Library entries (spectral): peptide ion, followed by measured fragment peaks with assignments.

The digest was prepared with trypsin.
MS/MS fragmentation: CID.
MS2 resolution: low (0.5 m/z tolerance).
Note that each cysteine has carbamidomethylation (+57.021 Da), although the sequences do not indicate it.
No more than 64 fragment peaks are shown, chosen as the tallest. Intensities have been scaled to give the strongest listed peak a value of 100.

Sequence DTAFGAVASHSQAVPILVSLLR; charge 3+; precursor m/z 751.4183
455.94 29 y_8²⁺
488.29 6 y_4
544.19 6
553.23 13
587.30 11 y_5
590.96 8
596.44 9
613.87 9
622.38 34 b_13²⁺
624.37 14
643.39 6
653.92 6
656.55 6
657.54 12
663.03 19 b_14-H2O²⁺
668.29 7
670.12 6
671.93 100 b_14²⁺
672.88 13
693.98 7
698.07 10
700.52 14 y_6
702.01 8
710.81 6
712.35 10
714.57 6
716.08 23
716.87 10
723.04 6
724.31 14
730.39 11
731.24 6
732.54 13
733.33 18 b_8
734.22 28
735.26 6
739.48 9
741.70 11
742.52 25
771.37 11
772.41 8
833.98 11
869.52 6
883.68 7
893.56 8 y_8-NH3
909.70 7 y_18²⁺
910.56 68 y_8
911.54 30 y_8+i
912.42 6
914.10 7
948.49 7
957.43 18 b_10
958.44 15
974.34 8
982.86 7
1039.74 7 b_21²⁺
1086.47 14
1087.51 10
1191.47 7
1199.49 6
1200.54 6
1243.52 6 b_13
1342.60 14 b_14
1343.63 10 b_14+i
Conf.: high, 99%

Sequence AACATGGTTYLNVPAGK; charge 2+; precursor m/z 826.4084
372.15 67 y_4
471.08 11 y_5
585.28 25 y_6
598.36 10
633.25 10
648.48 18
662.43 13
663.37 17
674.96 9
698.41 27 y_7
708.07 12
712.43 9
729.35 8
735.19 12
737.22 12
744.15 25
745.26 11
755.65 13 y_15²⁺
756.78 13
762.38 11
763.50 14
773.52 27
774.50 16
775.48 16
776.83 22
785.06 10
787.60 9
790.07 14
791.25 23 b_9
792.26 15 b_9+i
795.61 8
799.90 21
801.12 10
804.28 9
805.25 12
806.27 12
807.15 12
808.21 61
808.98 75
809.83 21
814.32 9
817.16 35 prec-H2O²⁺
817.87 28
851.15 9
861.46 15 y_8
862.47 8 y_8+i
936.36 8 b_10-H2O
954.22 9 b_10
962.58 14 y_9
1025.69 8
1039.42 9
1049.52 10 b_11-H2O
1067.42 10 b_11
1120.49 11 y_11
1121.65 8 y_11+i
1177.66 17 y_12
1181.45 10 b_12
1262.62 32 b_13-H2O
1263.54 23
1265.63 12
1278.62 10 y_13
1280.60 100 b_13
1281.65 13 b_13+i
1448.69 10 b_15
Conf.: high, 99%

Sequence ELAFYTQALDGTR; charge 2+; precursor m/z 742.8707
278.97 27
333.08 16 y_3
359.09 15
443.18 14 b_4-H2O
448.13 27 y_4
472.27 19
559.24 19
560.33 18
561.26 24 y_5
609.10 16
614.53 19
620.33 20
621.28 14
624.35 18 b_5
627.33 18
628.45 20
632.24 21 y_6
678.19 21
684.99 79
685.94 35
694.27 29
698.40 16
701.89 16
707.32 65 b_6-H2O
708.20 56
709.26 17
710.35 19
711.44 33
715.57 21
716.46 27
717.41 20
720.52 18
722.12 20
723.03 22
724.56 100
725.35 100 b_6
726.19 28 b_6+i
730.71 32
733.58 82 prec-H2O²⁺
734.32 47
751.41 20
760.31 14 y_7
821.55 33
835.37 13 b_7-H2O
852.97 16
857.00 29
861.45 59 y_8
862.54 18 y_8+i
905.40 17
913.61 15
924.39 23 b_8
926.43 33
928.22 16
1013.49 44
1014.50 14
1021.54 16
1024.53 51 y_9
1025.51 27 y_9+i
1126.52 18
1171.53 18 y_10
1172.46 14 y_10+i
1207.51 43
1242.57 17 y_11
1255.66 17
Conf.: high, 99%

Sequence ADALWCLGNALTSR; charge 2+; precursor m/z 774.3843
363.14 31 y_3
476.23 27 y_4
547.26 12 y_5
553.25 10
557.25 37 b_5
589.24 20 y_10²⁺
622.47 13
636.51 16
646.01 17 y_11²⁺
661.41 26 y_6
665.54 11
700.54 10
715.54 16
716.54 14
717.36 20 b_6
718.36 91 y_7
719.32 29 y_7+i
723.47 14
725.59 13
730.22 12
732.45 12
733.19 18
733.89 13
735.15 10
738.49 27
739.48 40
740.66 12
742.02 15
742.89 45
743.58 25
747.36 95
748.34 27
750.59 13
751.46 11
753.35 13
754.28 13
756.10 34
756.91 56
757.99 18
761.10 10
762.26 27
763.37 12
765.09 43 prec-H2O²⁺
765.83 31
766.63 10
779.08 10
828.92 10
830.35 41 b_7
831.40 50 y_8
832.38 10 y_8+i
858.56 21
887.30 13 b_8
888.30 12
991.48 100 y_9
992.48 35 y_9+i
1055.37 11 b_10-NH3
1072.39 20 b_10
1168.54 12 b_11-NH3
1169.51 10 b_11-NH3+i
1177.51 48 y_10
1178.45 18 y_10+i
1185.56 36 b_11
1186.51 17 b_11+i
1286.56 10 b_12
Conf.: high, 99%

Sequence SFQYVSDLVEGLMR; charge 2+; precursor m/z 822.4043
425.79 8
476.24 16 y_4
605.30 18 y_5
625.24 9 b_5
696.44 6
704.31 13 y_6
705.38 13 y_12²⁺
718.75 5
740.22 5
751.57 9
759.96 6
764.59 5
765.45 8
770.62 6
776.28 6
777.97 5
781.36 8
783.49 5
785.39 6
787.32 14
789.30 7
791.92 26
795.02 11
796.12 100
796.84 9
798.62 6
799.52 8
800.33 5
801.05 8
801.97 10
803.56 9
804.50 30
805.27 12
806.03 6
808.20 21
810.22 13 b_7-NH3
811.19 8 b_7-NH3+i
813.28 14 prec-H2O²⁺
850.40 18
851.32 8
882.18 17
883.19 8
917.68 6
932.47 11 y_8
938.89 7
940.47 8 b_8
951.70 5
957.64 8
980.66 5
989.15 6
1019.49 22 y_9
1020.37 13 y_9+i
1021.30 6
1039.42 13 b_9
1040.45 5 b_9+i
1045.19 6
1094.69 5
1118.62 8 y_10
1119.64 5 y_10+i
1126.56 14
1127.85 6
1168.47 12 b_10
1281.62 7 y_11
1338.64 7 b_12
Conf.: high, 99%